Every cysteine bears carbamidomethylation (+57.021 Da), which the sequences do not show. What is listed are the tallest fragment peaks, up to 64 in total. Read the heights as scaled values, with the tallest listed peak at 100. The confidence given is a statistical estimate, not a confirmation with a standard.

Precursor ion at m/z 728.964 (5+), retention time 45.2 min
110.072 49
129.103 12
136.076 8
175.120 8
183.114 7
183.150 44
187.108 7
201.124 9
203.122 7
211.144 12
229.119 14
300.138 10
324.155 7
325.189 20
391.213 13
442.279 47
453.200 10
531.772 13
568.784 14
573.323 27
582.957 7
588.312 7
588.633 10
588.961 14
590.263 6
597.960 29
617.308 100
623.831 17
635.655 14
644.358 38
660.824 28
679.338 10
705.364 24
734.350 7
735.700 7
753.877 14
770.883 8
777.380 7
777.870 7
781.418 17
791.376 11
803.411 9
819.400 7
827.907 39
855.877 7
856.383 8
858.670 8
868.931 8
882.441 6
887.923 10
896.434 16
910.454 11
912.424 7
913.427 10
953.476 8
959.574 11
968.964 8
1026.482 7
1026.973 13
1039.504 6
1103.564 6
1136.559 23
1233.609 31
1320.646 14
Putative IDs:
#1 PINLSHREDLAYMNHIMVSVSPPEEHAMPIGR (99%)
PTMs: none
Molecular formula: C158H250N46O47S3
Bonds covered: 22 of 31
Organism: Homo sapiens
Order taken from the database: P1-I2, L4-D9, S19-V20, P29-G31
Peaks accounted for: y1 175.120, y4 442.279, y5 573.323, y6 644.358, y7 781.418, y7²⁺ 391.213, y8 910.454, y9 1039.504, y10 1136.559, y10²⁺ 568.784, y11 1233.609, y11²⁺ 617.308, y12 1320.646, y12²⁺ 660.824, y14²⁺ 753.877, y15²⁺ 803.411, y16²⁺ 868.931, b2 211.144, b3 325.189, b9²⁺ 531.772, b10²⁺ 588.312, b11²⁺ 623.831, b12²⁺ 705.364, b13²⁺ 770.883, b14²⁺ 827.907, b15²⁺ 896.434, b15³⁺ 597.960, b16³⁺ 635.655, b17³⁺ 679.338, b14-NH3²⁺ 819.400, b15-NH3²⁺ 887.923, a2 183.150, int(LS-H2O) 183.114, int(VS) 187.108, int(LS) 201.124, int(DL) 229.119, int(AMP) 300.138, int(PPE) 324.155, int(PPEE) 453.200, int(PPEEH) 590.263, imm(H) 110.072, imm(Y) 136.076

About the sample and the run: Sampled organism(s): Homo sapiens. Protein cleavage by trypsin. Fragmentation was carried out by HCD.